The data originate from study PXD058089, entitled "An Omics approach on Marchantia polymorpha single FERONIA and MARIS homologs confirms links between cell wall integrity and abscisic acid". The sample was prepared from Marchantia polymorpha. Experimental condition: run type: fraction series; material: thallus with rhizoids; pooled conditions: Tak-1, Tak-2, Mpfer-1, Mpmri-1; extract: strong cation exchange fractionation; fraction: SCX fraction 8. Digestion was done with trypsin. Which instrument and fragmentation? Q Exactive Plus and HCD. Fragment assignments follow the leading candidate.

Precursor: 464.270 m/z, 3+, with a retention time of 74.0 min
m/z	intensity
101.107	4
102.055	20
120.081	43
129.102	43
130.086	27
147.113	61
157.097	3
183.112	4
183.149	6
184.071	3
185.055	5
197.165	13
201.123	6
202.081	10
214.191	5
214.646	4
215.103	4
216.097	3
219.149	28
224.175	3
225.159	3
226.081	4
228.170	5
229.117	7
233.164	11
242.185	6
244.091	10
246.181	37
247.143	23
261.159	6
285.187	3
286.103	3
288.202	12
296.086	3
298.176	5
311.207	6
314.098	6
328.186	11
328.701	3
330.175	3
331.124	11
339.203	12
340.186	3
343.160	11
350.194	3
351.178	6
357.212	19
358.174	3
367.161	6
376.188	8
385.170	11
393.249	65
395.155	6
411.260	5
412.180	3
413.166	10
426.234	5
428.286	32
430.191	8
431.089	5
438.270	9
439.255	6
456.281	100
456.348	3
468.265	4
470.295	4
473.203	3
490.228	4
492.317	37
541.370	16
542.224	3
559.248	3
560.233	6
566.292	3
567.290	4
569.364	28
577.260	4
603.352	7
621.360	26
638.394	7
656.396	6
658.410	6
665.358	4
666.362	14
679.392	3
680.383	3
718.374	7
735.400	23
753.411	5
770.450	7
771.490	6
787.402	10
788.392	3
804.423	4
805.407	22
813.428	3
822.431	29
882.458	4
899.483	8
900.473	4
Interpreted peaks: 147.113 y1, 246.181 y2, 393.249 y3, 492.317 y4, 621.360 y5, 735.400 y6, 822.431 y7, 468.265 y8^2, 242.185 b2, 357.212 b3, 456.281 b4, 569.364 b5, 285.187 b5^2, 656.396 b6, 328.701 b6^2, 899.483 b8, 129.102 y1-18, 130.086 y1-17, 228.170 y2-18, 603.352 y5-18, 718.374 y6-17, 804.423 y7-18, 805.407 y7-17, 224.175 b2-18, 225.159 b2-17, 339.203 b3-18, 340.186 b3-17, 438.270 b4-18, 439.255 b4-17, 753.411 b7-17, 882.458 b8-17, 101.107 a1, 214.191 a2, 428.286 a4, 541.370 a5, 183.112 LS-18 internal, 184.071 SN-18 internal, 201.123 LS internal, 202.081 SN internal, 215.103 DV internal, 216.097 NE-28 internal, 219.149 VF-28 internal, 226.081 NE-18 internal, 229.117 LD internal, 244.091 NE internal, 247.143 VF internal, 328.186 LDV internal, 331.124 SNE internal, 343.160 NEV internal, 358.174 EVF-18 internal, 376.188 EVF internal, 430.191 SNEV internal, 490.228 NEVF internal, 102.055 imm. E, 120.081 imm. F
Top candidate: KLDVLSNEVFVK
Estimated confidence: confident, 99%
Backbone bonds with an ion: 10 of 11; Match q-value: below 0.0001; Taxon: Marchantia polymorpha; Precursor neutral mass: 1389.788 Da